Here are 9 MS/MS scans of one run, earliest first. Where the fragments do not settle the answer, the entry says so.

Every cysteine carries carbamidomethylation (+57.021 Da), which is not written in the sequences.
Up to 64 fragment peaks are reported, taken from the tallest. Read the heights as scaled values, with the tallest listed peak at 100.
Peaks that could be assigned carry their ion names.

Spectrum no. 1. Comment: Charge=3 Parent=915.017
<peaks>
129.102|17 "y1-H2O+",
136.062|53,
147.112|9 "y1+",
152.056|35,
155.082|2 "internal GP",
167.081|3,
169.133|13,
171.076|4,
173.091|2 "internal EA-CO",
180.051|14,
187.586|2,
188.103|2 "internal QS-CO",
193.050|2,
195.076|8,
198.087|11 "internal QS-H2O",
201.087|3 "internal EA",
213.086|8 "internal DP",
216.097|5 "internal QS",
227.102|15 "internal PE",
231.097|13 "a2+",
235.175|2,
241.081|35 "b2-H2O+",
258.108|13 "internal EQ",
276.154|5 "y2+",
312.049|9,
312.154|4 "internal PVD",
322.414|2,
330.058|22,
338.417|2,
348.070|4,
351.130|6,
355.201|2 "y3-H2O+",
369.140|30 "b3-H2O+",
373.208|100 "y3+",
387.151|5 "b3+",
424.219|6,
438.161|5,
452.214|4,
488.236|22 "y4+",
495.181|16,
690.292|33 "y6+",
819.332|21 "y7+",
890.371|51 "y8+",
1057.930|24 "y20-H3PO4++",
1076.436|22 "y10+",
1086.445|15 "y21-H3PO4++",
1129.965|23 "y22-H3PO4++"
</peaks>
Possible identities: {"EEQSGPVDEKGNDS(+79.97)DGEAESDDPEK": "90%"}

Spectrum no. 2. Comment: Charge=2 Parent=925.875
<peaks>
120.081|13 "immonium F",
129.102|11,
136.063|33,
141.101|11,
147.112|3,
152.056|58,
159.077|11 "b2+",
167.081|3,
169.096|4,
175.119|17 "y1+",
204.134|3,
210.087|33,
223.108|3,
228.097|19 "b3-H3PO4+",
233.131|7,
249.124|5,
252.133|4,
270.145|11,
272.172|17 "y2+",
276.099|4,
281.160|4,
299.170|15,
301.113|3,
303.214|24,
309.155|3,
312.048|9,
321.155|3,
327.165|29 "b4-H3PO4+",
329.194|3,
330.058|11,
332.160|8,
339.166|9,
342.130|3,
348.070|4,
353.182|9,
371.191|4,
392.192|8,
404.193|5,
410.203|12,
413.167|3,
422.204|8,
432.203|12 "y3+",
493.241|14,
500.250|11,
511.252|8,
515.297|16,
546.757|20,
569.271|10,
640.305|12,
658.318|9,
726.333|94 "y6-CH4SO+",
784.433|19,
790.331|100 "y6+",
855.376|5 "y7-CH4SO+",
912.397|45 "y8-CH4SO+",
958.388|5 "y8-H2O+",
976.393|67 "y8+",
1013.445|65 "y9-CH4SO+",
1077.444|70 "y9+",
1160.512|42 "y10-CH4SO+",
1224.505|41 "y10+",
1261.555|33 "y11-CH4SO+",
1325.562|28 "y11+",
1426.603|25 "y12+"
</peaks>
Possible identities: {"ASS(+79.97)VTTFTGEPNM(+15.99)CPR": "95%"}

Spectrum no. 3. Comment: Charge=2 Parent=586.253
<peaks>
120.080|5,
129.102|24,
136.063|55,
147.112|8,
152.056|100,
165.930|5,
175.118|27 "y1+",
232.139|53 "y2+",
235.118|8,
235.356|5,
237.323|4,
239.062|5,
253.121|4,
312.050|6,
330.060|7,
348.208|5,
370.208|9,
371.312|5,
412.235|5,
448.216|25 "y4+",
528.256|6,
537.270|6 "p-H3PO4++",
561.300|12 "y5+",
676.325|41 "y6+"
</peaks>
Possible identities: {"S(+79.97)NTLDITDGR": "55%", "SNT(+79.97)LDITDGR": "45%"}
Too few site-determining ions to place the modification firmly.

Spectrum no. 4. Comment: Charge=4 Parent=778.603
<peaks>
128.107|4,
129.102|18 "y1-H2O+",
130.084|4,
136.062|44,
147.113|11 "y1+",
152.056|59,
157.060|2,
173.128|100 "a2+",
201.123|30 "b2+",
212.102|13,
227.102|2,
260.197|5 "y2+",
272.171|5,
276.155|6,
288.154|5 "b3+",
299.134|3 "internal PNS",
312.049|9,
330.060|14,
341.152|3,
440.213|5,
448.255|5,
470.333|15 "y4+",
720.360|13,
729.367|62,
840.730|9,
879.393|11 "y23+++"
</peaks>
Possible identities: {"TVSSTPNSTAEEEAHDLTEHHNSS(+79.97)PLLK": "20%", "TVSST(+79.97)PNSTAEEEAHDLTEHHNSSPLLK": "10%", "TVSS(+79.97)TPNSTAEEEAHDLTEHHNSSPLLK": "5%", "TVSSTPNS(+79.97)TAEEEAHDLTEHHNSSPLLK": "5%", "another sequence or form": "60%"}
Too few site-determining ions to place the modification firmly.

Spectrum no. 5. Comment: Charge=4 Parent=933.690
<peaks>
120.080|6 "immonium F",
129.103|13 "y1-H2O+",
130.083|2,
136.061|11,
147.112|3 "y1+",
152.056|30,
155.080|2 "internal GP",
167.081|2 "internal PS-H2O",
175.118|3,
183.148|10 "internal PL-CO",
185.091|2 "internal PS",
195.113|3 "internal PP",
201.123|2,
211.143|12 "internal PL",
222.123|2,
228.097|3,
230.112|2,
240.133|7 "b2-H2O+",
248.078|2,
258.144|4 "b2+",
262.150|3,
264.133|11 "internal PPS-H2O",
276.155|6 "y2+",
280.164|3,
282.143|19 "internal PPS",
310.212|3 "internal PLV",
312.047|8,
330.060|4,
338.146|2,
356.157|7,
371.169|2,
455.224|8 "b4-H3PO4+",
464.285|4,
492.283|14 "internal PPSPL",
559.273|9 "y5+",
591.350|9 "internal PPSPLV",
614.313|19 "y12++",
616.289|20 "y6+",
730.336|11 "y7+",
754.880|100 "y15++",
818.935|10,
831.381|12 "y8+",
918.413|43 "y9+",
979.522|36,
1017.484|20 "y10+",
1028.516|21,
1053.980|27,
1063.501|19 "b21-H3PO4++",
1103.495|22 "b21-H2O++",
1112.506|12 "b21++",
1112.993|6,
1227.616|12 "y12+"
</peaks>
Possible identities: {"EKS(+79.97)QDGGEFTSTGLALASHQVPPSPLVSTNGPGEEK": "25%", "EKSQDGGEFTSTGLALAS(+79.97)HQVPPSPLVSTNGPGEEK": "25%", "EKSQDGGEFTS(+79.97)TGLALASHQVPPSPLVSTNGPGEEK": "20%", "EKSQDGGEFT(+79.97)STGLALASHQVPPSPLVSTNGPGEEK": "10%", "another sequence or form": "20%"}
Too few site-determining ions to place the modification firmly.

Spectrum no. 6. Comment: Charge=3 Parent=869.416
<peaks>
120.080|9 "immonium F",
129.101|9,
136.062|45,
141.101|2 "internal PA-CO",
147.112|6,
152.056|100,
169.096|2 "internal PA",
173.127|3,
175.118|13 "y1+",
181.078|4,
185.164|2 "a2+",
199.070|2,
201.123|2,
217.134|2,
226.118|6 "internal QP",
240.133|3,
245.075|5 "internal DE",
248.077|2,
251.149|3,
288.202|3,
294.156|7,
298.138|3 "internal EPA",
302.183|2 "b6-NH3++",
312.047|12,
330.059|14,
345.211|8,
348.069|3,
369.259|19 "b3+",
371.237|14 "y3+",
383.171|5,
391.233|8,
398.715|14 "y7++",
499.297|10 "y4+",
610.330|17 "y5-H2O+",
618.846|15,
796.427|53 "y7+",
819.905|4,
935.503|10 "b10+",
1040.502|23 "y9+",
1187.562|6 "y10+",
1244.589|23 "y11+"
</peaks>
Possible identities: {"VLRPPGGGSNFS(+79.97)LGFDEPAEQPVR": "85%", "another sequence or form": "15%"}

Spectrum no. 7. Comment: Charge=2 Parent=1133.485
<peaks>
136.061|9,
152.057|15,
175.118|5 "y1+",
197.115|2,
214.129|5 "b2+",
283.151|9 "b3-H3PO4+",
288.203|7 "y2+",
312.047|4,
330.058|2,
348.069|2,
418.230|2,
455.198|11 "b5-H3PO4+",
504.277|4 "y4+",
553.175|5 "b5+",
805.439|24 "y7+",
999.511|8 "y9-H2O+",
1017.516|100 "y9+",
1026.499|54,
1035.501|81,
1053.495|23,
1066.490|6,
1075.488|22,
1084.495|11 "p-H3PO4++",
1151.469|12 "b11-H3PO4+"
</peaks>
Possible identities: {"RGS(+79.97)GDTS(+79.97)SLIDPDTSLSELR": "35%", "RGS(+79.97)GDTSS(+79.97)LIDPDTSLSELR": "35%", "RGS(+79.97)GDT(+79.97)SSLIDPDTSLSELR": "15%"}
Too few site-determining ions to place the modification firmly.

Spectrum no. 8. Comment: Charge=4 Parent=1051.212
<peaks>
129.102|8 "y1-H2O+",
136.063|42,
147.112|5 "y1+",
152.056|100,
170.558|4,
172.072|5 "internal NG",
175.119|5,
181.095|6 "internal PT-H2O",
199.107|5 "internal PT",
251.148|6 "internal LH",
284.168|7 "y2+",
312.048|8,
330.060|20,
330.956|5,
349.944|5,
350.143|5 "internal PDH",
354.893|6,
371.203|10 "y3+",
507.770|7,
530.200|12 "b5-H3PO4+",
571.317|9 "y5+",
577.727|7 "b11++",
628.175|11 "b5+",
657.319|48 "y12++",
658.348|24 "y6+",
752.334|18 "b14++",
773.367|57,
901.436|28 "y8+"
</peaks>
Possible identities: {"(-17.03)-QS(+79.97)PDHPTLGASVLHITENGPTEVDYS(+79.97)PSDIQDSSLSHK": "55%", "(-17.03)-QS(+79.97)PDHPTLGASVLHITENGPT(+79.97)EVDYSPSDIQDSSLSHK": "10%", "(-17.03)-QS(+79.97)PDHPTLGASVLHIT(+79.97)ENGPTEVDYSPSDIQDSSLSHK": "10%", "(-17.03)-QS(+79.97)PDHPTLGASVLHITENGPTEVDY(+79.97)SPSDIQDSSLSHK": "5%", "another sequence or form": "20%"}
Too few site-determining ions to place the modification firmly.

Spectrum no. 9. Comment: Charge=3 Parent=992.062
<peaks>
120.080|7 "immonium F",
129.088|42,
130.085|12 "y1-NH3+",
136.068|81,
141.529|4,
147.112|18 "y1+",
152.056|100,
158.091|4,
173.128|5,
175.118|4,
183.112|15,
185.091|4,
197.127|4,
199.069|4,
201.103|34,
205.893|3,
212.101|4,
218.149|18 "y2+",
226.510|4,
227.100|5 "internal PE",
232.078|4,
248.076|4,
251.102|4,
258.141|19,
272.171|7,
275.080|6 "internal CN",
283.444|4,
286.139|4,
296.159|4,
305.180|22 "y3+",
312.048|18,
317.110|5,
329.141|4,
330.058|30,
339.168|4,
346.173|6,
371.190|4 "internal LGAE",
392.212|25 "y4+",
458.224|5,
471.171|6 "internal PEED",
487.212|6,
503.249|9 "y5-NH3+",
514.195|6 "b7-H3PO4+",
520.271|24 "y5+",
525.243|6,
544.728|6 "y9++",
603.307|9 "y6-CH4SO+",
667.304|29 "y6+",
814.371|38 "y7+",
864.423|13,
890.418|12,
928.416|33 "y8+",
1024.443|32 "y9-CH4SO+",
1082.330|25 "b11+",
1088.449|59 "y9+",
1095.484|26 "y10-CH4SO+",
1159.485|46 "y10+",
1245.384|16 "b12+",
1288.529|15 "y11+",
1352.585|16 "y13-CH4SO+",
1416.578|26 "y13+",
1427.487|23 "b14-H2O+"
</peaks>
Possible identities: {"GTGGDS(+79.97)GPEEDYLSLGAEACNFM(+15.99)QSSAK": "75%", "GT(+79.97)GGDSGPEEDYLSLGAEACNFM(+15.99)QSSAK": "15%"}
Too few site-determining ions to place the modification firmly.

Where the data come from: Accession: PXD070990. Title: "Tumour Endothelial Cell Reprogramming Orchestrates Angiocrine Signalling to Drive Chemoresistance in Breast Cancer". This one is from Mus musculus. The study asks how doxorubicin-induced reprogramming of tumour endothelial cells alters angiocrine signalling and promotes chemoresistance in the MMTV-PyMT mouse breast cancer model. For phosphoproteomics, MMTV-PyMT tumour-derived cancer cells were primed with conditioned media from tumour endothelial cells treated with vehicle or doxorubicin, then treated with vehicle (PBS) or doxorubicin for 45 minutes or 2 days. The sample: strain: MMTV-PyMT tumour-derived cancer cells; material: cultured tumour epithelial cells; time: 2 days; extract: phosphopeptides (TiO2 enrichment). Cleavage enzyme: trypsin. The mass spectrometer used for acquisition was Q Exactive.